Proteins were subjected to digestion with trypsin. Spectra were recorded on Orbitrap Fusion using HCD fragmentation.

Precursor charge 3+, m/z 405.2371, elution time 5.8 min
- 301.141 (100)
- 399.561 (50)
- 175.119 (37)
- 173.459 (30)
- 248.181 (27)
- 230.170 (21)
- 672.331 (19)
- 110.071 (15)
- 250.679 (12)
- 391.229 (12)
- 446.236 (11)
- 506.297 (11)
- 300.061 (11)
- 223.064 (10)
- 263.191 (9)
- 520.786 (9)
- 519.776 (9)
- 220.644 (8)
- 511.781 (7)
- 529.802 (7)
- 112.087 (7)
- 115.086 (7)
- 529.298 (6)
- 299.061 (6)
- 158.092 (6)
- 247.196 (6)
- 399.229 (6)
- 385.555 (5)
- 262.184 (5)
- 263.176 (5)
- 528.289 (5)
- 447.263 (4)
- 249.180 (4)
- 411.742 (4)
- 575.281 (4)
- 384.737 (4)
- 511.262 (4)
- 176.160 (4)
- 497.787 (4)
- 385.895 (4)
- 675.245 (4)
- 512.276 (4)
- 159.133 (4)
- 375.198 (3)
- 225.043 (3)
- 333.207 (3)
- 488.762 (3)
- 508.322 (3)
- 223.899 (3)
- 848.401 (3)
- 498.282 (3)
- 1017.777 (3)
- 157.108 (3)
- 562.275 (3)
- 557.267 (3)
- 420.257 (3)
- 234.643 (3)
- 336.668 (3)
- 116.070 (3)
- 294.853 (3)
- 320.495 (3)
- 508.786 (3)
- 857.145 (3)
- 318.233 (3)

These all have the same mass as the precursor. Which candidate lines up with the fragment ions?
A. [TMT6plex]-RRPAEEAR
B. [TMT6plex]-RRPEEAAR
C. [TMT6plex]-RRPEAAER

C
For the b and y ions, the match counts are 6 for A, 6 for B and 8 for C.

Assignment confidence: 98%
Fragment matches: imm. R-NH3 (112.087), y1-H2O (157.108), y1-NH3 (158.092), y1 (175.119), tag ion (230.170), b2-NH3++ (263.176), y6++ (336.668), y3 (375.198), b4++ (384.737), p-H2O+++ (399.229), p-NH3+++ (399.561), b5-NH3++ (411.742), b5++ (420.257), y4 (446.236), b6-NH3++ (447.263), b7-NH3++ (511.781), y5-H2O (557.267), y5 (575.281), y6 (672.331)